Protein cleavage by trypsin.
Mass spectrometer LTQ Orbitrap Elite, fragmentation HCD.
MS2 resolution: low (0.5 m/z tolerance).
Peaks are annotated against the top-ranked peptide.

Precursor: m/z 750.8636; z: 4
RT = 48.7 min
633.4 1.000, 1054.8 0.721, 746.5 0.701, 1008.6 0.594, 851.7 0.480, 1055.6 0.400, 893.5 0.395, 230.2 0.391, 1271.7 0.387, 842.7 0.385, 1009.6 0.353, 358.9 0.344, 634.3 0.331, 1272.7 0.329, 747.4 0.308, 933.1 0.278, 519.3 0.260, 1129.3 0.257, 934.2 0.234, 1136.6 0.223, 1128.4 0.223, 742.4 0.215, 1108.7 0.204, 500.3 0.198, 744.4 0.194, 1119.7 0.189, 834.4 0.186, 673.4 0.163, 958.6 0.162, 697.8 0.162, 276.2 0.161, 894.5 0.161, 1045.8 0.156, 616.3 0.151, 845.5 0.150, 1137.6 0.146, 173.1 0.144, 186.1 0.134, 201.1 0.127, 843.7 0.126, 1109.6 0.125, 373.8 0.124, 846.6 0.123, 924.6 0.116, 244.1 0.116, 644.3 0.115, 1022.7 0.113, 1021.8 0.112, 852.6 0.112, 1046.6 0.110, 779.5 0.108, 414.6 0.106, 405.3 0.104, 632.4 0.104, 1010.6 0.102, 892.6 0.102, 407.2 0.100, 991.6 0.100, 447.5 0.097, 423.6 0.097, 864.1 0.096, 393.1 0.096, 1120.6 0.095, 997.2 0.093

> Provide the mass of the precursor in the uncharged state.
M = (m/z − 1.00728) × 4 = 2999.425 Da.

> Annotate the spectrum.
276.2 is y2 | 405.3 is y3 | 519.3 is y4 | 633.4 is y5 | 746.5 is y6 | 373.8 is y6(2+) | 893.5 is y7 | 447.5 is y7(2+) | 1008.6 is y8 | 1136.6 is y9 | 864.1 is y15(2+) | 1129.3 is y20(2+) | 201.1 is b2 | 500.3 is b5 | 744.4 is b7 | 845.5 is b8 | 423.6 is b8(2+) | 958.6 is b9 | 851.7 is b17(2+) | 933.1 is b18(2+) | 997.2 is b19(2+) | 1054.8 is b20(2+) | 1128.4 is b21(2+) | 991.6 is y8-NH3 | 1045.8 is b20-H2O(2+) | 173.1 is a2 | 230.2 is a3 | 634.3 is y5 M+1 | 747.4 is y6 M+1 | 894.5 is y7 M+1 | 1009.6 is y8 M+1 | 1137.6 is y9 M+1

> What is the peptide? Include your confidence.
AEGKNPFTLTSKPGDGTYQDFLNNETR
Confidence in the match: 99%

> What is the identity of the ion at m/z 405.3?
You are looking at y3 at m/z 405.3, which corresponds to the last 3 residues (ETR), charge 1+.

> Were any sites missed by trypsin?
1; cleavage was missed after K4.

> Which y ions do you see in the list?
y2, y3, y4, y5, y6, y7, y8, y9, y15 and y20.

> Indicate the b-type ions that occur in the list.
b2, b5, b7, b8, b9, b17, b18, b19, b20 and b21.